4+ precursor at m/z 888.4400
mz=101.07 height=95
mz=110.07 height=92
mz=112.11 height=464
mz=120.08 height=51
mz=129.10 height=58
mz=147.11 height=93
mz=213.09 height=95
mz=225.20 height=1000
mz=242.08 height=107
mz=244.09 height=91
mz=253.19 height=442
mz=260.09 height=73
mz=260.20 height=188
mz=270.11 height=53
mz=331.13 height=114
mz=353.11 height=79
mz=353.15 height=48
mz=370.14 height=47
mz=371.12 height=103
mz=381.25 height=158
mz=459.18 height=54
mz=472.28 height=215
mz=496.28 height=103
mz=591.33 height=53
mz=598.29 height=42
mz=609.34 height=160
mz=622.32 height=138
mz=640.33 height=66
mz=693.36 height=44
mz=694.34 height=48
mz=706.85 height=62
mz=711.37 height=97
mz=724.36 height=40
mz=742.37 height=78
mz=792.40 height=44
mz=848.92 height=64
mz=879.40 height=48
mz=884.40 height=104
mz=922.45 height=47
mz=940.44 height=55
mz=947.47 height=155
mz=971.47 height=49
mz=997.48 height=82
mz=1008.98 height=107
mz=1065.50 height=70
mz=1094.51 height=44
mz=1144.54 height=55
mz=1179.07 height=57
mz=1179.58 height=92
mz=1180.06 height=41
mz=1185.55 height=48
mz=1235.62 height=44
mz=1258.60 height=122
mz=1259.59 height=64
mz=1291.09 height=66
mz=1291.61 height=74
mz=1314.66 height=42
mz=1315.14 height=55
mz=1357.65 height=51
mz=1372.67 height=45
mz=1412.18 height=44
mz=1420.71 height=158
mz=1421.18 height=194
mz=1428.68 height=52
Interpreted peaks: imm. Q (101.07) | imm. H (110.07) | a1 (112.11) | imm. F (120.08) | y1-H2O (129.10) | y1 (147.11) | internal PD (213.09) | a2 (225.20) | internal DSG-H2O (242.08) | internal QD (244.09) | b2 (253.19) | internal DSG (260.09) | y2 (260.20) | internal PDG (270.11) | internal QDS (331.13) | b3 (381.25) | y4 (472.28) | b4 (496.28) | y5-H2O (591.33) | internal PDGTLN (598.29) | y5 (609.34) | b6-H2O (622.32) | b6 (640.33) | b7-H2O (693.36) | b7-NH3 (694.34) | b7 (711.37) | y6 (724.36) | y7 (884.40) | y16++ (940.44) | y25+++ (947.47) | y8 (997.48) | y17++ (1008.98) | y18++ (1065.50) | y9 (1144.54) | y20++ (1179.07) | y20++ iso1 (1179.58) | y21++ (1235.62) | y10 (1258.60) | b13-NH3 (1291.61) | y23++ (1314.66) | y11 (1357.65) | y25-NH3++ (1412.18) | y25++ (1420.71) | y12 (1428.68)
First choice: (+26)-LLQDSGAPDGTLNIIHGQHEAVNFIC(cam)DHPDIK, 0.85
PTMs: an acetaldehyde adduct on the N-terminus and carbamidomethylation on C26; Calculated mass: 3549.7311 Da; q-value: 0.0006; Source protein: Methylmalonate-semialdehyde/malonate-semialdehyde dehydrogenase [acylating], mitochondrial (ALDH6A1, Q02252); Protein positions: 224-255

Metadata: Origin (species): Homo sapiens. Protease used: trypsin. Spectrometer: Q Exactive HF.